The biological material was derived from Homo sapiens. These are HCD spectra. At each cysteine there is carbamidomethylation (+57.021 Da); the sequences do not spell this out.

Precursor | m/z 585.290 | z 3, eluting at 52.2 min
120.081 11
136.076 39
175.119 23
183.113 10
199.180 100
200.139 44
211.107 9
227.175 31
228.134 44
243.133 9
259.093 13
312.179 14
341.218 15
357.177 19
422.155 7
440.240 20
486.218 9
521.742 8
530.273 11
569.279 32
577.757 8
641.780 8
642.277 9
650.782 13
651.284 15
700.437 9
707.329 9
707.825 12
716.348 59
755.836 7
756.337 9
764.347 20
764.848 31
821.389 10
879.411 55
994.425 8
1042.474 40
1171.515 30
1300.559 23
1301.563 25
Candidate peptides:
- LLNLEEYYFEQHR - high, 99%
Mods: none | Calculated mass: 1752.8471 Da | Explained intensity: 92% | Cleavages seen: 11 of 12 | Protein's organism: Homo sapiens | Neutral mass: 1752.848 Da | Stretches of unproven order: none
Fragment matches: 120.081 -> imm F, 136.076 -> imm Y, 175.119 -> y(1), 199.180 -> a(2), 200.139 -> int(LN-CO), 227.175 -> b(2), 228.134 -> int(LN), 243.133 -> int(LE), 259.093 -> int(EE), 312.179 -> y(2), 341.218 -> b(3), 357.177 -> int(NLE), 422.155 -> int(EEY), 440.240 -> y(3), 486.218 -> int(NLEE), 521.742 -> y(7)++, 569.279 -> y(4), 641.780 -> y(9)-H2O++, 642.277 -> y(9)-H2O++ iso1, 650.782 -> y(9)++, 651.284 -> y(9)++ iso1, 707.329 -> y(10)++, 707.825 -> y(10)++ iso1, 716.348 -> y(5), 755.836 -> y(11)-NH3++, 756.337 -> y(11)-NH3++ iso1, 764.347 -> y(11)++, 764.848 -> y(11)++ iso1, 879.411 -> y(6), 1042.474 -> y(7), 1171.515 -> y(8), 1300.559 -> y(9), 1301.563 -> y(9) iso1